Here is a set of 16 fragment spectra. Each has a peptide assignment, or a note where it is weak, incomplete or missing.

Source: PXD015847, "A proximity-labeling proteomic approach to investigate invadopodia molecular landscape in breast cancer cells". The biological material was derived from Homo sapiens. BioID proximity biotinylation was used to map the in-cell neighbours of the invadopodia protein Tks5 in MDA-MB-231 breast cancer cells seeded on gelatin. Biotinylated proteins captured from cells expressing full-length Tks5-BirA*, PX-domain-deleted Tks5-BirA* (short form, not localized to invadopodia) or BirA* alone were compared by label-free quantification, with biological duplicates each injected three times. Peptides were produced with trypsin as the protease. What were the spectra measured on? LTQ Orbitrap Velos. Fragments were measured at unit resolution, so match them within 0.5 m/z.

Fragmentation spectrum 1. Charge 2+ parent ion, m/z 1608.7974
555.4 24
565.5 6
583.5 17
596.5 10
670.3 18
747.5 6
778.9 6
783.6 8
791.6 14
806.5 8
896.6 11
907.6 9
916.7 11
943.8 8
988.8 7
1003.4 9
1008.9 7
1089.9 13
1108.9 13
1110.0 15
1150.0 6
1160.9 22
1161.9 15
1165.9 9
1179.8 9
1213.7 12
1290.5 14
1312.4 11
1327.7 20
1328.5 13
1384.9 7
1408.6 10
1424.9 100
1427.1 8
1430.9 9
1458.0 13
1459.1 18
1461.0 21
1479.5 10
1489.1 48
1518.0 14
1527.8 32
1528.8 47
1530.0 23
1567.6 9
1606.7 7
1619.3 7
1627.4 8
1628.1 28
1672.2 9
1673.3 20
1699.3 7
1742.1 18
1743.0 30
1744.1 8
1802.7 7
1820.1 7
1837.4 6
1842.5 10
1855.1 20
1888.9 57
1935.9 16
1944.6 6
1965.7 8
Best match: IAGAPE(+57.02)PLTVTAPSLTIAENMADLIDGYC(+57.02)R [0.20]; or (+57.02)-IAGAPEPLTVTAPSLTIAENMADLIDGYC(+57.02)R [0.15]
Same sequence; the site is what is uncertain.
Measured neutral mass: 3215.580 Da
Marked peaks (best match):
555.4 → y4
596.5 → b6
670.3 → y5
783.6 → y6
806.5 → b8
896.6 → y7
907.6 → b9
988.8 → b10-H2O
1160.9 → b12-H2O
1161.9 → b12-H2O M+1
1213.7 → y10
1327.7 → y11
1328.5 → y11 M+1
1458.0 → b15-H2O
1479.5 → y27-H2O 2+
1527.8 → y13
1742.1 → y15
1743.0 → b18-H2O
1855.1 → y16

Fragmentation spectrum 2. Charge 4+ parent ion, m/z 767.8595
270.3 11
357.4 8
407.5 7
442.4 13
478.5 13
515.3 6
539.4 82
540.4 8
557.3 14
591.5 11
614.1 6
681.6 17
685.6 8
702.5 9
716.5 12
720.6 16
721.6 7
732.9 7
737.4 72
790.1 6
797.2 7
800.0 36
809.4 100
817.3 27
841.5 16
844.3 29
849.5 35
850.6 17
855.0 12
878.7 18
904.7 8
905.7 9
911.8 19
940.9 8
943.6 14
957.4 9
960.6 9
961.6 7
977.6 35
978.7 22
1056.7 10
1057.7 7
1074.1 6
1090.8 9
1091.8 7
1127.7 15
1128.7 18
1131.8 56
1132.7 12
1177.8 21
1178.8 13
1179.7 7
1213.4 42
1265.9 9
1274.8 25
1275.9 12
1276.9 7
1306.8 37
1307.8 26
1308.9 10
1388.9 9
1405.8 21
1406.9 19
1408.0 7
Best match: SGDAAIVDM(+57.02)VPGKPM(+15.99)C(+57.02)VESFSDYPPLGR [0.25]; or SGDAAIVDM(+15.99)VPGKPMC(+57.02)VE(+57.02)SFSDYPPLGR [0.05]
Same sequence; the site is what is uncertain.
Measured neutral mass: 3067.409 Da
Marked peaks (best match):
270.3 → y5 2+
442.4 → y4
515.3 → b6
539.4 → y5
540.4 → y5 M+1
614.1 → b7
702.5 → y6
817.3 → y7
904.7 → y8
1074.1 → b20-H2O 2+
1265.9 → b23 2+

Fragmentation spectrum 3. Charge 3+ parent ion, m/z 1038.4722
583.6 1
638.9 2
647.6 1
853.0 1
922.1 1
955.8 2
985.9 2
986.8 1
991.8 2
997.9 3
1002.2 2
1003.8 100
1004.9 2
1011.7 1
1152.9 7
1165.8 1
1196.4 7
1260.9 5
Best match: (+57.02)-GSTGWESPSVTSQNPTVQPGGEHMNSWAK [0.10]; or GSTGWE(+57.02)SPSVTSQNPTVQPGGEHMNSWAK [0.10]; or GSTGWESPSVTSQNPTVQPGGEHM(+57.02)NSWAK [0.05]
Same sequence; the site is what is uncertain.
Measured neutral mass: 3112.395 Da
Marked peaks (best match):
1196.4 → y11-NH3

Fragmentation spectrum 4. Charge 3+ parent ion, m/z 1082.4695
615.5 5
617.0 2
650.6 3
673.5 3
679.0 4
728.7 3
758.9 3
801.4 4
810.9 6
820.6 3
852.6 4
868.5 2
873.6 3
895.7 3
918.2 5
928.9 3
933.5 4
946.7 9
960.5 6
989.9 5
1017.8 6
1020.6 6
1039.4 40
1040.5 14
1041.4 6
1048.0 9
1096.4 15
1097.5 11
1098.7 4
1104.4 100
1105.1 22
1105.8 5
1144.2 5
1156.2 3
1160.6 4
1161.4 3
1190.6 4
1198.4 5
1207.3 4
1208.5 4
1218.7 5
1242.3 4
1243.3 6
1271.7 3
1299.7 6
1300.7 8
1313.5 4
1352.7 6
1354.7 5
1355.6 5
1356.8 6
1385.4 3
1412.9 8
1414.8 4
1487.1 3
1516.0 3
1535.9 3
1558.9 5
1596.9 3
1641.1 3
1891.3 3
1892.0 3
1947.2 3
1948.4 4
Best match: no confident match
Measured neutral mass: 3244.387 Da

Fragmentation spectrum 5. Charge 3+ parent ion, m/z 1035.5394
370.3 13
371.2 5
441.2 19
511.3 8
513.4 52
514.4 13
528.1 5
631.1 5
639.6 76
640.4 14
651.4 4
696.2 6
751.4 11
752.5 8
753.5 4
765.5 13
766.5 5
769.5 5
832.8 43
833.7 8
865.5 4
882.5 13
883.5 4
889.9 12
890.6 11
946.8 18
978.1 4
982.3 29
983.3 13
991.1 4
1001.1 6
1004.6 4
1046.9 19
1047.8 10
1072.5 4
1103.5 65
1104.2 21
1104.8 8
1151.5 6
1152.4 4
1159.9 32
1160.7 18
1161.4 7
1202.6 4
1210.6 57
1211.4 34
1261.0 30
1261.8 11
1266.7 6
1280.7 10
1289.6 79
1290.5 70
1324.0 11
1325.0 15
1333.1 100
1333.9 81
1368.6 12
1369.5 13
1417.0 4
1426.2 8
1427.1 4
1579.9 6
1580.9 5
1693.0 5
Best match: unassigned
Measured neutral mass: 3103.596 Da

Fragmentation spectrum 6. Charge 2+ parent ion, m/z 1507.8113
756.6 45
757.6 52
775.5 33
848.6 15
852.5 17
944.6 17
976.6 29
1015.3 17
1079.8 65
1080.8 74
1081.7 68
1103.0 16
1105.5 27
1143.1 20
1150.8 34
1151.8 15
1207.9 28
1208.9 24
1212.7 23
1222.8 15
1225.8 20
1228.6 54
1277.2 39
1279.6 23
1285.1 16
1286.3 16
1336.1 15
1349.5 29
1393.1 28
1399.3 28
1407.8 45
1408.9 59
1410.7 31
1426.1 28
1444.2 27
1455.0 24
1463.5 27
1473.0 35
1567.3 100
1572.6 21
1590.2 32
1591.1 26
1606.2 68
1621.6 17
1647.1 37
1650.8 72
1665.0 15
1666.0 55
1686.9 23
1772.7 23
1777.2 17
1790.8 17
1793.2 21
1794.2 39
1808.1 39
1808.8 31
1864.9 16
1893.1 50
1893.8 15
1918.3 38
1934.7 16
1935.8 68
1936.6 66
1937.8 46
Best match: EQYEQILAFVQ(+0.98)GTVAEGAPIIPISAQLK [0.20]; or EQ(+0.98)YEQILAFVQGTVAEGAPIIPISAQLK [0.15]; or EQYEQ(+0.98)ILAFVQGTVAEGAPIIPISAQLK [0.15]
Same sequence; the site is what is uncertain.
Measured neutral mass: 3013.608 Da
Marked peaks (best match):
756.6 → y7
1079.8 → y10
1105.5 → b9-NH3
1150.8 → y11
1151.8 → y11 M+1
1207.9 → y12
1208.9 → y12 M+1
1407.8 → y14 or b12
1665.0 → y17
1794.2 → y18
1808.1 → b16
1864.9 → b17
1893.1 → y19

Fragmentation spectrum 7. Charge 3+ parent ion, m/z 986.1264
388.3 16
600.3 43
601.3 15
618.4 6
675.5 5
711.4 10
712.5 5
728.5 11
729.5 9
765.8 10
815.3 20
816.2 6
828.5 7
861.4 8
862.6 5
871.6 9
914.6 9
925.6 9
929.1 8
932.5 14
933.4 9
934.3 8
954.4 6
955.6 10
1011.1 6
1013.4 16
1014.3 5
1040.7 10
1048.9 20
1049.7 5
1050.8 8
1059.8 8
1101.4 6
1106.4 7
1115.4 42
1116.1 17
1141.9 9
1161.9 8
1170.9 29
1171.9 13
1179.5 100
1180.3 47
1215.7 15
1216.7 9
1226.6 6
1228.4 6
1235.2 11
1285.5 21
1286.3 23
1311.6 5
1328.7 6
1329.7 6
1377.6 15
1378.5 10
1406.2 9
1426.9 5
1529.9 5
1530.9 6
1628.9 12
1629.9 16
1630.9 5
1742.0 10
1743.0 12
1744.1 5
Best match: (+42.01)-FGELEGWAPSHYLVLDENEQPDPSGK [0.80]
Measured neutral mass: 2955.357 Da
Marked peaks:
388.3 → y4
600.3 → y6
601.3 → y6 M+1
618.4 → b5
675.5 → b6
711.4 → y7-NH3
712.5 → y7-NH3 M+1
728.5 → y7
765.8 → b13 2+
815.3 → b14 2+
861.4 → b7 or y23 3+
871.6 → b15 2+
914.6 → b8-H2O
929.1 → b16 2+
932.5 → b8
933.4 → b8 M+1
954.4 → y9-NH3
955.6 → y17-H2O 2+
1013.4 → y18 2+
1048.9 → y19 2+
1050.8 → b18 2+
1115.4 → b19 2+
1141.9 → y20 2+
1179.5 → b20 2+
1215.7 → y11
1216.7 → y11 M+1
1285.5 → b22 2+
1311.6 → y12-NH3
1328.7 → y12
1329.7 → y12 M+1
1529.9 → b13
1530.9 → b13 M+1
1628.9 → b14
1742.0 → b15
1743.0 → b15 M+1

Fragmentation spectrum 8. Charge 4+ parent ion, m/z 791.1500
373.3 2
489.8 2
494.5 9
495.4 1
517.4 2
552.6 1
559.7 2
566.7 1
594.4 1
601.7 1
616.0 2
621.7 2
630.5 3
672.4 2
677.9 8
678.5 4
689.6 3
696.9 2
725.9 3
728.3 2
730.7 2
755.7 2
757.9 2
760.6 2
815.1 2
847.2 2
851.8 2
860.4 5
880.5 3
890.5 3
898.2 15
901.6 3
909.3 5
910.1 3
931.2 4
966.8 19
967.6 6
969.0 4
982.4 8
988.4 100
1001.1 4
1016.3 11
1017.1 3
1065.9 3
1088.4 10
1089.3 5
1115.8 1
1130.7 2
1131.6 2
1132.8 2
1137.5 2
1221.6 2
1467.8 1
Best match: SLGNVIHPDVVVN(+0.98)GGQDQSKEPPYGADVLR [0.30]; or SLGNVIHPDVVVNGGQ(+0.98)DQSKEPPYGADVLR [0.05]
Same sequence; the site is what is uncertain.
Measured neutral mass: 3160.571 Da
Marked peaks (best match):
494.5 → y9 2+
616.0 → b12 2+
630.5 → y6
677.9 → y19 3+
725.9 → b21 3+
860.4 → y24 3+
880.5 → y16 2+
890.5 → y8
898.2 → y25 3+
966.8 → y18 2+
969.0 → y27 3+
1016.3 → y19 2+
1065.9 → y20 2+
1088.4 → b21 2+

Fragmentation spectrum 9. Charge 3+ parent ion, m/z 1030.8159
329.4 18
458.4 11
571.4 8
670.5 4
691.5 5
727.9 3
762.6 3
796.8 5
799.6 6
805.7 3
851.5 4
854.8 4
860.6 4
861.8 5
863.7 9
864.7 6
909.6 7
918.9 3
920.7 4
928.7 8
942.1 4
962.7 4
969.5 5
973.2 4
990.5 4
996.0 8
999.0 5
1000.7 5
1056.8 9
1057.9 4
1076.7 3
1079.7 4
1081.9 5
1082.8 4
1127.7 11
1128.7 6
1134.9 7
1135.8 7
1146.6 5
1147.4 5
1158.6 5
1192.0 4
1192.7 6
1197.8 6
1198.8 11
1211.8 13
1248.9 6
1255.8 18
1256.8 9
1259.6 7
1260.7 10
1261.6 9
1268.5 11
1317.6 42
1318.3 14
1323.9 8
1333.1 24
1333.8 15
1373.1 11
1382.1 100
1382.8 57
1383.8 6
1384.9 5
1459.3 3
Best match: RES(+79.97)AASGLGGLLEEEGAGAGAAQEEVLEPGR [0.45]; or RESAAS(+79.97)GLGGLLEEEGAGAGAAQEEVLEPGR [0.45]
Same sequence; the site is what is uncertain.
Measured neutral mass: 3089.426 Da
Marked peaks (best match):
329.4 → y3
458.4 → y4
571.4 → y5
670.5 → y6
799.6 → y7
805.7 → b17-H3PO4 2+
928.7 → y8
1056.8 → y9
1057.9 → y9 M+1
1079.7 → b11
1127.7 → y10
1128.7 → y10 M+1
1192.7 → b12
1198.8 → y11
1211.8 → b26-H3PO4 2+
1248.9 → y26 2+
1255.8 → y12
1256.8 → y12 M+1
1260.7 → b26 2+
1268.5 → b27-H3PO4 2+
1333.1 → b28-H3PO4 2+
1382.1 → b28 2+

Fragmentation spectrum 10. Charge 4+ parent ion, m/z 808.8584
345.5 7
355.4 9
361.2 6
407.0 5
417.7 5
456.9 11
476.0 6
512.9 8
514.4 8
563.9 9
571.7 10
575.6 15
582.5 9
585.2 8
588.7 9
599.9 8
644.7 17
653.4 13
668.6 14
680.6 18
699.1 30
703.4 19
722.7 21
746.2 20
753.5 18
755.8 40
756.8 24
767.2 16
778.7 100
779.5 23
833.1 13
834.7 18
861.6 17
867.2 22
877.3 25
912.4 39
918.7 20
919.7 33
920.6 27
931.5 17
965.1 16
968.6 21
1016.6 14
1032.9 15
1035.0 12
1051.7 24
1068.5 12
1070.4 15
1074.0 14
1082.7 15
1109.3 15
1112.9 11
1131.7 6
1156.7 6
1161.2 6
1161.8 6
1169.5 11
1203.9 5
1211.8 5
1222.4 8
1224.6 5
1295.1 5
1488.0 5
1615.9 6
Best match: unassigned
Measured neutral mass: 3231.404 Da

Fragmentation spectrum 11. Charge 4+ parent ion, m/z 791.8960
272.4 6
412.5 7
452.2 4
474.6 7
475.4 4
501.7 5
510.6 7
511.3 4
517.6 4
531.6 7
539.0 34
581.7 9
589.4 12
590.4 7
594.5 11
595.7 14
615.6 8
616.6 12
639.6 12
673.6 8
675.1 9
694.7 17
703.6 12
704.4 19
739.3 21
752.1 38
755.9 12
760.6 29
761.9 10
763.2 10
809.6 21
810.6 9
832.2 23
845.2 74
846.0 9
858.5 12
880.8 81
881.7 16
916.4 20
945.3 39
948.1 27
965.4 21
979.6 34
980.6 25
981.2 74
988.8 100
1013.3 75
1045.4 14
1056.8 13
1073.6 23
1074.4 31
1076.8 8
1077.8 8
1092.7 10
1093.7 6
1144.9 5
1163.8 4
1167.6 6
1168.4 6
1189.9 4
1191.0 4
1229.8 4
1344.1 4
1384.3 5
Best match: (+57.02)-APVIRPGGTLGLSEAADSDAHLFQDSTEPR [0.65]
Measured neutral mass: 3163.555 Da
Marked peaks:
272.4 → y2
510.6 → b10 2+
539.0 → b11 2+
589.4 → y5
594.5 → b5
595.7 → b12 2+
615.6 → y10 2+
703.6 → b14 2+
704.4 → y6
739.3 → b15 2+
752.1 → y13 2+
809.6 → y14 2+
832.2 → b17 2+ or y7
845.2 → y15 2+
880.8 → y16 2+
945.3 → y17 2+
965.4 → b28 3+
979.6 → y8
980.6 → y8 M+1
988.8 → y18 2+
1013.3 → y29 3+
1045.4 → y19 2+
1073.6 → y20 2+
1076.8 → b11
1092.7 → y9
1189.9 → b12
1229.8 → y10

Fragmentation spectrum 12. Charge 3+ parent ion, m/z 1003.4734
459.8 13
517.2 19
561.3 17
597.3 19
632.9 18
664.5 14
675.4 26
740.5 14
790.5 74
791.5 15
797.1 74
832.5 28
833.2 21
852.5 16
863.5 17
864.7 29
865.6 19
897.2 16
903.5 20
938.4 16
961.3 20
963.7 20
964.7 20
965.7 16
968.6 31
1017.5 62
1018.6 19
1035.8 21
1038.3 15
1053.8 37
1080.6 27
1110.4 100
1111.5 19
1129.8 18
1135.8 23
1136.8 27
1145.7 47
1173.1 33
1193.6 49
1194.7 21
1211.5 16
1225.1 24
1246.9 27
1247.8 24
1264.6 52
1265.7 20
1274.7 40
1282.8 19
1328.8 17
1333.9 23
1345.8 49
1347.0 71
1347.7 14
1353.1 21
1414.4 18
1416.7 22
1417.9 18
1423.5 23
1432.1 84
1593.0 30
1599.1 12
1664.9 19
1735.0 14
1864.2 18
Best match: (+57.02)-SC(+57.02)VLFNC(+57.02)AALASQIAAEQNLDNDEGLK [0.60]
Measured neutral mass: 3007.398 Da
Marked peaks:
517.2 → b4
561.3 → y5
664.5 → b5
675.4 → y6
740.5 → b13 2+
790.5 → y7
791.5 → y7 M+1
797.1 → b14 2+
832.5 → b15 2+
903.5 → y8
938.4 → b7
1017.5 → y9
1018.6 → y9 M+1
1053.8 → b19 2+
1080.6 → b9
1110.4 → b20 2+
1145.7 → y10
1173.1 → y22 2+
1193.6 → b10
1194.7 → b10 M+1
1225.1 → b22 2+
1246.9 → y23 2+
1264.6 → b11
1265.7 → b11 M+1
1274.7 → y11
1328.8 → y12-NH3
1345.8 → y12
1347.0 → b24 2+
1353.1 → y25 2+
1416.7 → y13
1417.9 → y13 M+1
1432.1 → b26 2+
1593.0 → b14
1735.0 → b16

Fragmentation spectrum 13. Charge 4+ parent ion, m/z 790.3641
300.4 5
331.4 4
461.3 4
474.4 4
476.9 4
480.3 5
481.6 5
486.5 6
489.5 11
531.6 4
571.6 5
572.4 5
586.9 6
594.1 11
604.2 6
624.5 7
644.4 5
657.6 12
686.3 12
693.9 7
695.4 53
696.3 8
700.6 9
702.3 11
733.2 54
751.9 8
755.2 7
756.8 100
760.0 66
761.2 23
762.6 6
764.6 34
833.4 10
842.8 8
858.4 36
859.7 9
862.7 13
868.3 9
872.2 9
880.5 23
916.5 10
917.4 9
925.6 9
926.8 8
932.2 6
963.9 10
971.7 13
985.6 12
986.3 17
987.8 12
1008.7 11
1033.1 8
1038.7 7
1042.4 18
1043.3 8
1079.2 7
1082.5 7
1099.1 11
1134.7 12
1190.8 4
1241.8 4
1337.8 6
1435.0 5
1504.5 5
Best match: unknown
Measured neutral mass: 3157.427 Da

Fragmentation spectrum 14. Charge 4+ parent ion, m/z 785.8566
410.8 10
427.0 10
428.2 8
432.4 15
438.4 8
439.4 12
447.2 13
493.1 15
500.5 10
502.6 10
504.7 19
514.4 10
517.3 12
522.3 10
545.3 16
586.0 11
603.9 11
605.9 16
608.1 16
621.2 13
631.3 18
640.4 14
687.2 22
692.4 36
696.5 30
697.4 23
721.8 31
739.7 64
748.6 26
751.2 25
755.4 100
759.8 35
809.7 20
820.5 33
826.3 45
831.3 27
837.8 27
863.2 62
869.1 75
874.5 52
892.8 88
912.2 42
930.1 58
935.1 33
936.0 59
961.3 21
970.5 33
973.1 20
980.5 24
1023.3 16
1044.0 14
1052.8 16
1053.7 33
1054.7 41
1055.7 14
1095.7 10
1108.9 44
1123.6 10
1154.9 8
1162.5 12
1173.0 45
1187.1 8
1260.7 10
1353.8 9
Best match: no peptide assigned
Measured neutral mass: 3139.397 Da

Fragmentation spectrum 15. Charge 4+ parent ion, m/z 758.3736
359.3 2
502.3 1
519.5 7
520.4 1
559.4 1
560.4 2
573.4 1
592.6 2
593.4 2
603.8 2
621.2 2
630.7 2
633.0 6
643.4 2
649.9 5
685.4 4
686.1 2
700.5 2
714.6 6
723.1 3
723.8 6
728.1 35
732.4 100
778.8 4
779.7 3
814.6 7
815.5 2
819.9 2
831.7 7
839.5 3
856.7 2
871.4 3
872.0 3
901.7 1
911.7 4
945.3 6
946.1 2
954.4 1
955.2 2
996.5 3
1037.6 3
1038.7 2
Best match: GHNC(+57.02)PKPVLNFYEANFPANVM(+57.02)DVIAR [0.30]
Measured neutral mass: 3029.465 Da
Marked peaks:
359.3 → y3
633.0 → b11 2+
714.6 → b12 2+
778.8 → b13 2+
814.6 → b14 2+
871.4 → b15 2+

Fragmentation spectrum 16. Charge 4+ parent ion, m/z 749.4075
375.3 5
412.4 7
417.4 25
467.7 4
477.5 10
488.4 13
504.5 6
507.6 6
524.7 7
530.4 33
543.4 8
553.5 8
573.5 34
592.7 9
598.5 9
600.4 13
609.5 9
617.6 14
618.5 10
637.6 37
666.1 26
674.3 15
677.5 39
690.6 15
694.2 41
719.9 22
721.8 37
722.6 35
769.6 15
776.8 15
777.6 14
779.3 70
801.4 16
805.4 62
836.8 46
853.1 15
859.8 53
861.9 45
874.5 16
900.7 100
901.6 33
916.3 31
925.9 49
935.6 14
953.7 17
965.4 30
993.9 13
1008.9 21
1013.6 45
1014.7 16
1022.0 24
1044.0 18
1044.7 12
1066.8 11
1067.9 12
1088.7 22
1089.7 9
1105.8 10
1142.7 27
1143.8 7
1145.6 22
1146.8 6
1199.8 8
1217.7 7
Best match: (+57.02)-KYSLDLASLILYAYQLSTALAYLESK [0.30]
Measured neutral mass: 2993.601 Da
Marked peaks:
412.4 → y7 2+
524.7 → b9 2+
598.5 → y11 2+
779.3 → y14 2+
836.8 → b14 2+
900.7 → b15 2+
935.6 → b8